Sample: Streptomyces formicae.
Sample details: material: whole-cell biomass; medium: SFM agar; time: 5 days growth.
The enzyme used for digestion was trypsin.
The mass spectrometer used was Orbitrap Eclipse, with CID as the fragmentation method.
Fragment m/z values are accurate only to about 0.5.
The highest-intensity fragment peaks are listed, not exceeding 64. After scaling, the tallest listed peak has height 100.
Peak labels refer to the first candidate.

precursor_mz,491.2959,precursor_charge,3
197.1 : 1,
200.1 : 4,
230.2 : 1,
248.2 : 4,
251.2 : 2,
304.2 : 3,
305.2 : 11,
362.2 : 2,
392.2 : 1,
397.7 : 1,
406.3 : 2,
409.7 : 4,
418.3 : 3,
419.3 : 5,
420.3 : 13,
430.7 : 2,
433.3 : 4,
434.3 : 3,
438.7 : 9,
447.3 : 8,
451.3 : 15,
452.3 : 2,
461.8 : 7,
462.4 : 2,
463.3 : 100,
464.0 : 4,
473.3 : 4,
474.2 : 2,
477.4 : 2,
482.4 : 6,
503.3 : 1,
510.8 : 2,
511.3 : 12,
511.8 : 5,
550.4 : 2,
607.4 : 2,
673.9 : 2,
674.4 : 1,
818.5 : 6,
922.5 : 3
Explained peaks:
ion	m/z
y(3)²⁺	304.2
y(1)	451.3
y(1)+i	452.3
b(7)²⁺	511.3
y(3)	607.4
b(6)	922.5
Proposed sequence: [+304.2071]-VFENAGVK[+304.2071] (0.90)
PTMs: a TMTpro tag on the N-terminus and a TMTpro tag on K8; Chemical formula: C55[13C]14H112N12[15N]4O18; Calculated mass: 1470.8692 Da; Precursor mass error: -2.2 ppm; Share of listed intensity explained: 14%; Backbone bonds with an ion: 3 of 7; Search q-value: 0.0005; Taxon: Streptomyces formicae